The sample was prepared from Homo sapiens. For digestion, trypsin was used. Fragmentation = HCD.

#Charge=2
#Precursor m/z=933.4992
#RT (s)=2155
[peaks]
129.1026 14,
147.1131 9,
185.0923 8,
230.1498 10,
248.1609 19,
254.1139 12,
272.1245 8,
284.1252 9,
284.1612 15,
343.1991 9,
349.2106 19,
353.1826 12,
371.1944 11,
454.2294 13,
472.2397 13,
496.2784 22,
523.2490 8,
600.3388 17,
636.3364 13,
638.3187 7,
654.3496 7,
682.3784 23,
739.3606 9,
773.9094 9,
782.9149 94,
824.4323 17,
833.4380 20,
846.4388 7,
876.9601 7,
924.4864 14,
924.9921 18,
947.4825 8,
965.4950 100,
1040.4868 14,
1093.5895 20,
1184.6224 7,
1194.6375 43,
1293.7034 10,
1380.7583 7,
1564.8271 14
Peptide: LSTPSSVTKPAN[Deamidated]SVFTTK
Conf.: confident, 99%
Mods: deamidation on N12; Precursor error: +3.0 ppm; Cleavages seen: 13 of 17; Species: Homo sapiens; Neutral mass: 1864.984 Da; Order not shown by the fragments: P4-S6, P10-N12
What each peak is: 147.1131 -> y1; 248.1609 -> y2; 349.2106 -> y3; 496.2784 -> y4; 682.3784 -> y6; 965.4950 -> y9; 1093.5895 -> y10; 1194.6375 -> y11; 1293.7034 -> y12; 1564.8271 -> y15; 782.9149 -> y15 2+; 833.4380 -> y16 2+; 876.9601 -> y17 2+; 1184.6224 -> b12; 636.3364 -> b13 2+; 129.1026 -> y1-H2O; 230.1498 -> y2-H2O; 947.4825 -> y9-H2O; 773.9094 -> y15-H2O 2+; 824.4323 -> y16-H2O 2+; 284.1612 -> b3-H2O; 654.3496 -> b7-H2O; 924.4864 -> prec-H2O 2+; 924.9921 -> prec-NH3 2+; 185.0923 -> int(PS); 254.1139 -> int(PSS-H2O); 272.1245 -> int(PSS); 284.1252 -> int(PAN[Deamidated]); 371.1944 -> int(PSSV); 472.2397 -> int(PSSVT); 600.3388 -> int(PSSVTK)